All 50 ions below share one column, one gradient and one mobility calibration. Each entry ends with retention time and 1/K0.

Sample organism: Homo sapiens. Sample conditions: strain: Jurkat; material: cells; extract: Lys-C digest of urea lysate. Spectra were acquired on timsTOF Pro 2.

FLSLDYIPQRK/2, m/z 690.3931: 32.9 min, 1/K0 0.996
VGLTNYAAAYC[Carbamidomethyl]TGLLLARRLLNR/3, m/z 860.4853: 49.4 min, 1/K0 1.099
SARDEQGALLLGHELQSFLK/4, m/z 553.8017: 42.6 min, 1/K0 0.816
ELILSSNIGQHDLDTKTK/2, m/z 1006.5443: 27.7 min, 1/K0 1.199
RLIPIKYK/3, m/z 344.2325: 21.8 min, 1/K0 0.723
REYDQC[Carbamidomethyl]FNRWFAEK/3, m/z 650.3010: 30.4 min, 1/K0 0.894
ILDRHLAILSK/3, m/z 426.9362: 26.6 min, 1/K0 0.795
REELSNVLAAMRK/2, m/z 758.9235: 29.6 min, 1/K0 1.045
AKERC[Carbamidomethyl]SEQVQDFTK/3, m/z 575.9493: 17.4 min, 1/K0 0.825
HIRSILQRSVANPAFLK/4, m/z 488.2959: 28.2 min, 1/K0 0.884
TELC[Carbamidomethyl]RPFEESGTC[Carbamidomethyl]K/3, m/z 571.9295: 23.0 min, 1/K0 0.826
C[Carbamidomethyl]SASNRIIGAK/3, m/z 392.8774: 16.7 min, 1/K0 0.707
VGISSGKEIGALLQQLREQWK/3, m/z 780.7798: 44.8 min, 1/K0 1.048
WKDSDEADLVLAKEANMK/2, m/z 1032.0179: 29.9 min, 1/K0 1.193
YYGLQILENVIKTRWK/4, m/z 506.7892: 45.7 min, 1/K0 0.781
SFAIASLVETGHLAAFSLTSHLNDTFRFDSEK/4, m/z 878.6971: 50.3 min, 1/K0 1.054
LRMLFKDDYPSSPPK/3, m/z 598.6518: 27.9 min, 1/K0 0.884
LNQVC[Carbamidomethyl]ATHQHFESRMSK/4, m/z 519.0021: 18.0 min, 1/K0 0.807
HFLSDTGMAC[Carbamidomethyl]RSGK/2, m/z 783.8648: 20.2 min, 1/K0 1.051
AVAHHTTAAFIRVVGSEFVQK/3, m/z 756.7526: 30.7 min, 1/K0 1.035
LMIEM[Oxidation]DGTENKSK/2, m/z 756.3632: 19.7 min, 1/K0 1.020
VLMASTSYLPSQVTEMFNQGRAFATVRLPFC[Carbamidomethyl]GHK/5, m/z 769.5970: 47.0 min, 1/K0 0.980
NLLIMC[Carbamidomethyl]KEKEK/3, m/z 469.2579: 21.6 min, 1/K0 0.758
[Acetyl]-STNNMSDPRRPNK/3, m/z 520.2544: 15.3 min, 1/K0 0.756
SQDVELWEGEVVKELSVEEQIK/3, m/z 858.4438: 44.9 min, 1/K0 1.068
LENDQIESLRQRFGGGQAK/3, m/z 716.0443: 29.3 min, 1/K0 0.937
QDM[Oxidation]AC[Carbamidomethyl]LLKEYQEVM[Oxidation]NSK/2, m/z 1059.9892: 30.7 min, 1/K0 1.224
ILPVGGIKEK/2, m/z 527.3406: 23.2 min, 1/K0 0.906
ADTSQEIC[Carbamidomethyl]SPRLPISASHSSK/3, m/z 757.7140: 25.5 min, 1/K0 0.965
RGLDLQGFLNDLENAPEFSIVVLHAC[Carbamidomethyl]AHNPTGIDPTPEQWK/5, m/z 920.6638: 53.5 min, 1/K0 1.055
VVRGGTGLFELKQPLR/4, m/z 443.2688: 29.5 min, 1/K0 0.816
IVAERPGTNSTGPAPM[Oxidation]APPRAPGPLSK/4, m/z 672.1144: 23.6 min, 1/K0 0.983
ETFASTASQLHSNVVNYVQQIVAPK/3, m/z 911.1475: 44.6 min, 1/K0 1.011
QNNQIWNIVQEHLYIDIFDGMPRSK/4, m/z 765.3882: 49.4 min, 1/K0 0.962
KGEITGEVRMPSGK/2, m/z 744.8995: 20.8 min, 1/K0 1.012
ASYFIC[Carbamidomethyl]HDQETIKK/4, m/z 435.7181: 22.1 min, 1/K0 0.752
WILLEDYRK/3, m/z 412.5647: 34.0 min, 1/K0 0.743
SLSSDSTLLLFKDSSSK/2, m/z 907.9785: 34.7 min, 1/K0 1.169
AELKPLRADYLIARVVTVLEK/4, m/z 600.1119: 45.6 min, 1/K0 0.908
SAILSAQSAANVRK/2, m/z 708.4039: 21.7 min, 1/K0 1.025
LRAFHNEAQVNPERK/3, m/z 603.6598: 16.9 min, 1/K0 0.864
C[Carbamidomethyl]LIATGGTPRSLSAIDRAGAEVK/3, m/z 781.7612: 29.2 min, 1/K0 1.041
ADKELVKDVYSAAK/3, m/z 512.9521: 23.7 min, 1/K0 0.865
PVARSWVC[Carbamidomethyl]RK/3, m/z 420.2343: 16.9 min, 1/K0 0.735
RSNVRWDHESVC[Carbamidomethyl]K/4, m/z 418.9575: 16.1 min, 1/K0 0.767
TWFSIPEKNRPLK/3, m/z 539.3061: 29.1 min, 1/K0 0.816
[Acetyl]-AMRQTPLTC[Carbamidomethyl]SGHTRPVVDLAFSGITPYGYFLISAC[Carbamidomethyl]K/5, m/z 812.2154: 46.8 min, 1/K0 1.087
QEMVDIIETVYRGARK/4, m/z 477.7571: 38.0 min, 1/K0 0.744
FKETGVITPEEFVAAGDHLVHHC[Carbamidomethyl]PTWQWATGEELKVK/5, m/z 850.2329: 41.2 min, 1/K0 1.071
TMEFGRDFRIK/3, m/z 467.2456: 28.5 min, 1/K0 0.748